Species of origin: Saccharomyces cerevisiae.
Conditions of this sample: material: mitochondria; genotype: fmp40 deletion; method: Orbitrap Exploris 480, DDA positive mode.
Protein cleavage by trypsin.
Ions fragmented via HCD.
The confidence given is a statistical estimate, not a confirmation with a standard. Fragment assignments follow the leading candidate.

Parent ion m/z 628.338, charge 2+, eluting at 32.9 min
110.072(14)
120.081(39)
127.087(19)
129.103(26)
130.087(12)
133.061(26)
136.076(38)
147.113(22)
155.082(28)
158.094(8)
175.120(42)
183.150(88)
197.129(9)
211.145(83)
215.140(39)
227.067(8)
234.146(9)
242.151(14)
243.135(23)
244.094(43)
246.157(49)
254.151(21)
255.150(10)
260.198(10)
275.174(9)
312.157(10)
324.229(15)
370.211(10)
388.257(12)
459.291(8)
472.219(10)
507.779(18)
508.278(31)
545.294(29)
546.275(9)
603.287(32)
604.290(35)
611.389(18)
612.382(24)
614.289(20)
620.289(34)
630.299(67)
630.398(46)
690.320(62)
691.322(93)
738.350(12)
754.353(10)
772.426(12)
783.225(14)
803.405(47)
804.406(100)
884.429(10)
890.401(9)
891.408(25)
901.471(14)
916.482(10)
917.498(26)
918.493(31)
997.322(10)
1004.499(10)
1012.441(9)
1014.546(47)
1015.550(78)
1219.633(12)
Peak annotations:
* 175.12 = y1 +R
* 603.29 = y6
* 690.32 = y7 +S
* 803.41 = y8 +L
* 916.48 = y9 +L
* 243.14 = b2 +LE
* 158.09 = y1-NH3
* 472.22 = y4-NH3
* 215.14 = a2
First choice: LEPLLSGGGQER (prob. 0.99)
Theoretical neutral mass: 1254.6568 Da
Share of listed intensity explained: 16%
Backbone bonds with an ion: 6 of 11
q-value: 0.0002
From protein: Cysteine desulfurase, mitochondrial (NFS1, P25374)
Residues: 319-330
Measured neutral mass: 1254.661 Da
Further peaks fit a co-eluting peptide: DQLELNPDVSK [z=2] - y1 147.11, y2 234.15, b2 244.09, y5 545.29, y7 772.43, y8 901.47, y9 1014.55